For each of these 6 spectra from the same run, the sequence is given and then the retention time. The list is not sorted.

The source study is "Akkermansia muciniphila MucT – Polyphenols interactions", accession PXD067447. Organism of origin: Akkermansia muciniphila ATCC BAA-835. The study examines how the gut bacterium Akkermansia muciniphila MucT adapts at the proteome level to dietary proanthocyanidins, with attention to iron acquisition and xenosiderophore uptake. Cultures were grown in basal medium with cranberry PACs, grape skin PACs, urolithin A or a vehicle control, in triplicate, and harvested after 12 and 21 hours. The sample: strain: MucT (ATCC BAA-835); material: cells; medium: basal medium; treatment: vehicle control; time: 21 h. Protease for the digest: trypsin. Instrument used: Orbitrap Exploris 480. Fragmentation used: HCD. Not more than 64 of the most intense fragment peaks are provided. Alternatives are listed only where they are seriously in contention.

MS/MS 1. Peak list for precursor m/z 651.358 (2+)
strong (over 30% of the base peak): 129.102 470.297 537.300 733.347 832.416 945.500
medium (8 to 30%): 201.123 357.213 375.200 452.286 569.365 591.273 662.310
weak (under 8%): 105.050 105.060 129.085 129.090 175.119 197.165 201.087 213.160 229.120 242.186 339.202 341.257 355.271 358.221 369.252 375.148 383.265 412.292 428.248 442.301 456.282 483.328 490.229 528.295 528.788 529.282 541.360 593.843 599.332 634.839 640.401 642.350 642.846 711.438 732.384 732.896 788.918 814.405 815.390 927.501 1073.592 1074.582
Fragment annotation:
175.119	y1
375.200	y3
490.229	y4
591.273	y5
662.310	y6
733.347	y7
832.416	y8
945.500	y9
1073.592	y10
537.300	y10 2+
593.843	y11 2+
229.120	b2
357.213	b3
470.297	b4
569.365	b5
640.401	b6
711.438	b7
814.405	y8-H2O
815.390	y8-NH3
528.295	y10-H2O 2+
528.788	y10-NH3 2+
339.202	b3-H2O
452.286	b4-H2O
201.123	a2
442.301	a4
642.350	parent-H2O 2+
642.846	parent-NH3 2+
201.087	internal-AE
213.160	internal-LV
242.186	internal-LK
341.257	internal-KLV
355.271	internal-LKL
412.292	internal-KLVA
Rank 1: DLKLVAATDAER
ID confidence: 0.99
Recorded at 21.1 min

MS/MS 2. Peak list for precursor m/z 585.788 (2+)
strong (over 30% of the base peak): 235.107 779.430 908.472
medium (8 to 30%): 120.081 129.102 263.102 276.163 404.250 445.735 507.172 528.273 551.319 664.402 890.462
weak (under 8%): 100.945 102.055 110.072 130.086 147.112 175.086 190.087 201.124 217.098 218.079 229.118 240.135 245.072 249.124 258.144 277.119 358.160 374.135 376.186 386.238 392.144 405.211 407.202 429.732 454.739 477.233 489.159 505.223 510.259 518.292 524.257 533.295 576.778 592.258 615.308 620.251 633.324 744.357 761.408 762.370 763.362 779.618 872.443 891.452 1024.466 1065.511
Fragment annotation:
147.112	y1
404.250	y3
551.319	y4
276.163	y4 2+
664.402	y5
779.430	y6
908.472	y7
454.739	y7 2+
528.273	y8 2+
263.102	b2
392.144	b3
507.172	b4
620.251	b5
1024.466	b8
129.102	y1-H2O
130.086	y1-NH3
258.144	y2-H2O
386.238	y3-H2O
890.462	y7-H2O
891.452	y7-NH3
445.735	y7-H2O 2+
374.135	b3-H2O
489.159	b4-H2O
235.107	a2
592.258	a5
576.778	parent-H2O 2+
201.124	internal-DI-CO
229.118	internal-DI
249.124	internal-FE-CO
277.119	internal-FE
358.160	internal-EDI
376.186	internal-DIF
405.211	internal-FKE
102.055	E immonium
120.081	F immonium
Rank 1: DFEDIFKEK
ID confidence: 0.99
Recorded at 31.4 min

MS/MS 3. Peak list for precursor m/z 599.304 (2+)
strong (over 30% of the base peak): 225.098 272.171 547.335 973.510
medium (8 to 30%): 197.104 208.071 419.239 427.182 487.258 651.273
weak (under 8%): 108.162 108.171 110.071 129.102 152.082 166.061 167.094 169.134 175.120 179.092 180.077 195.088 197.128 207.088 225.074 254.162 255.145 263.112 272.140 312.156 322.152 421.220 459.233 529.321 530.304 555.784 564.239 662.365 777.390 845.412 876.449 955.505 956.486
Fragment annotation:
547.335	y4
662.365	y5
777.390	y6
876.449	y7
973.510	y8
487.258	y8 2+
555.784	y9 2+
225.098	b2
322.152	b3
421.220	b4
651.273	b6
129.102	y1-H2O
529.321	y4-H2O
530.304	y4-NH3
955.505	y8-H2O
956.486	y8-NH3
207.088	b2-H2O
197.104	a2
169.134	internal-PV-CO
197.128	internal-PV
254.162	internal-PR
312.156	internal-PVD
427.182	internal-PVDD
110.071	H immonium
Rank 1: SHPVDDPRFK
ID confidence: 0.99
Recorded at 9.5 min

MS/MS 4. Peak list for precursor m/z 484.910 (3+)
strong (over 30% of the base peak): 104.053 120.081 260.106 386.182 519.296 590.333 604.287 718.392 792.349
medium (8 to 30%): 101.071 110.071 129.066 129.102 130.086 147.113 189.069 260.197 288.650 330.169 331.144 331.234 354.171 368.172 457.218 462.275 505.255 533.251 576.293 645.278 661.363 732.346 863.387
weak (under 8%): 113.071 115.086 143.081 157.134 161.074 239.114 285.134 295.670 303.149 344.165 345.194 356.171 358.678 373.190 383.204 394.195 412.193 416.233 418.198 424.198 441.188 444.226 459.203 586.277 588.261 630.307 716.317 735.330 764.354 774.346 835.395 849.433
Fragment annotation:
147.113	y1
260.197	y2
331.234	y3
462.275	y4
519.296	y5
590.333	y6
295.670	y6 2+
718.392	y8
849.433	y9
386.182	b3
533.251	b4
604.287	b5
735.330	b6
368.172	b6 2+
792.349	b7
863.387	b8
129.102	y1-H2O
130.086	y1-NH3
586.277	b5-H2O
774.346	b7-H2O
588.261	b12-H2O 2+
505.255	a4
576.293	a5
764.354	a7
835.395	a8
101.071	internal-GA-CO
115.086	internal-AA-CO
129.066	internal-GA
143.081	internal-AA
161.074	internal-MG-CO
189.069	internal-MG
239.114	internal-TH
260.106	internal-AMG
285.134	internal-HF
331.144	internal-AMGA
356.171	internal-HFA
373.190	internal-GMAL
457.218	internal-THFA
104.053	M immonium
110.071	H immonium
120.081	F immonium
Rank 1: FTHFAMGAAGMALK
ID confidence: 0.99
Recorded at 28.4 min

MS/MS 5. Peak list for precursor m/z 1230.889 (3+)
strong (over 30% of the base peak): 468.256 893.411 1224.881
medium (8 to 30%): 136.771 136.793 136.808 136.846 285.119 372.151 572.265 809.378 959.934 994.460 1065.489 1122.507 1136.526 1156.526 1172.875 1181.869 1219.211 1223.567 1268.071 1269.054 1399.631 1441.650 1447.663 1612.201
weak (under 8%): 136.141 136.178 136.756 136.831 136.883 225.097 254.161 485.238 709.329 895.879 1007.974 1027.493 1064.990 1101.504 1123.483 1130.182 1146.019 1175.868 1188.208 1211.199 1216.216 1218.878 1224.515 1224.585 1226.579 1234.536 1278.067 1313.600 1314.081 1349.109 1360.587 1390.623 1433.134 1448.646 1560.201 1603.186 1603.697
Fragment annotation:
285.119	y2
372.151	y3
485.238	y4
572.265	y5
709.329	y6
893.411	y8
994.460	y9
1065.489	y10
1136.526	y11
1223.567	y12
1447.663	y14
895.879	y17 2+
959.934	y18 2+
1146.019	y21 2+
1268.071	y23 2+
1441.650	y26 2+
1612.201	y29 2+
254.161	b2
468.256	b4
809.378	b7
1027.493	b9
1156.526	b10
1007.974	b17 2+
1064.990	b18 2+
1122.507	b19 2+
1234.536	b21 2+
1278.067	b22 2+
1313.600	b23 2+
1349.109	b24 2+
1399.631	b25 2+
1560.201	b28 2+
1603.697	b29 2+
1433.134	y26-NH3 2+
1603.186	y29-H2O 2+
1269.054	b22-H2O 2+
1390.623	b25-H2O 2+
1224.881	parent-H2O 3+
225.097	internal-SH
Rank 1: RPVDPEDAFEPFGWEKNNDSHSAATPSHSISHE
ID confidence: 0.99
Recorded at 27.4 min

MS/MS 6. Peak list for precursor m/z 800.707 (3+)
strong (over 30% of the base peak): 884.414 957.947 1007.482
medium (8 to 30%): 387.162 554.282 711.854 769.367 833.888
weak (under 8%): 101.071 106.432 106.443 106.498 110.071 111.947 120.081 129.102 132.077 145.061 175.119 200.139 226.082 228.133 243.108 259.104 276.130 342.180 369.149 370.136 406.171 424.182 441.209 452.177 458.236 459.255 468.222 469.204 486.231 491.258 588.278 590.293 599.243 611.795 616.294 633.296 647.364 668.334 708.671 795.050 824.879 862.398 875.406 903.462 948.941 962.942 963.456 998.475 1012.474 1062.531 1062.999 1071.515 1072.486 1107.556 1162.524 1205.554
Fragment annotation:
175.119	y1
491.258	y5
647.364	y6
1107.556	y10
554.282	y10 2+
611.795	y11 2+
668.334	y12 2+
711.854	y13 2+
769.367	y14 2+
833.888	y15 2+
884.414	y16 2+
957.947	y17 2+
1007.482	y18 2+
1071.515	y19 2+
145.061	b2
259.104	b3
387.162	b4
486.231	b5
633.296	b6
1205.554	y11-NH3
824.879	y15-H2O 2+
875.406	y16-H2O 2+
948.941	y17-H2O 2+
998.475	y18-H2O 2+
1062.999	y19-NH3 2+
369.149	b4-H2O
370.136	b4-NH3
468.222	b5-H2O
469.204	b5-NH3
458.236	a5
200.139	internal-QV-CO
228.133	internal-QV
243.108	internal-NQ
101.071	Q immonium
120.081	F immonium
Rank 1: SGNQVFTEDSIDSMIERGTSAR
ID confidence: 0.99
Recorded at 35.6 min